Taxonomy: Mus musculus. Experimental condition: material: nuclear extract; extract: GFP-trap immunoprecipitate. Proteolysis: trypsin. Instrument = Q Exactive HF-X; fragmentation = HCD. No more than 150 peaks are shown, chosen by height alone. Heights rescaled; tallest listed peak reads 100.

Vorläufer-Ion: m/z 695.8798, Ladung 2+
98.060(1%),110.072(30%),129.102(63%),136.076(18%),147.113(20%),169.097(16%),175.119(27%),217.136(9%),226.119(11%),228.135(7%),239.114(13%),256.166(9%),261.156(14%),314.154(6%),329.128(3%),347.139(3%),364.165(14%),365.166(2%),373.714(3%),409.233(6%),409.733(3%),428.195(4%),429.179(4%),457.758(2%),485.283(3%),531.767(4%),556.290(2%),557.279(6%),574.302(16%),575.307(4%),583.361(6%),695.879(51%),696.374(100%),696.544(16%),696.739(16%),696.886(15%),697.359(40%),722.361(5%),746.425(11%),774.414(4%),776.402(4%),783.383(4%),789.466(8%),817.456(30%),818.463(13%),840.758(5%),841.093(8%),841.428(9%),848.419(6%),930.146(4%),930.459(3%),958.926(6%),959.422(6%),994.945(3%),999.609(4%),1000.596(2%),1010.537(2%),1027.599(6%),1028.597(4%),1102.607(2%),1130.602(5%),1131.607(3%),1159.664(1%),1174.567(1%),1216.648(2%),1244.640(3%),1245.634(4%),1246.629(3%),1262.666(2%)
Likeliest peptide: REVVVYAPLCNK
Confidence: 0.99
Mods: none; Molecular formula: C62H103N17O17S; Precursor mass error: +0.9 ppm; Bonds covered: 7 of 11; Taxon: Mus musculus
Assignments: 147.113 y1 +K, 261.156 y2 +N, 364.165 y3 +C, 574.302 y5 +PL, 583.361 b5, 746.425 b6 +Y, 373.714 b6 2+, 817.456 b7 +A, 409.233 b7 2+, 457.758 b8 2+ +P, 1027.599 b9 +L, 1130.602 b10 +C, 1244.640 b11 +N, 129.102 y1-H2O, 347.139 y3-NH3, 557.279 y5-NH3, 1216.648 y11-H2O, 789.466 a7, 1102.607 a10, 695.879 precursor 2+, 314.154 internal PLC, 428.195 internal PLCN, 136.076 immonium Y, 365.166 y3 13C, 409.733 b7 2+ 13C, 575.307 y5 13C, 818.463 b7 13C, 1028.597 b9 13C, 1131.607 b10 13C, 1245.634 b11 13C, 1246.629 b11 13C2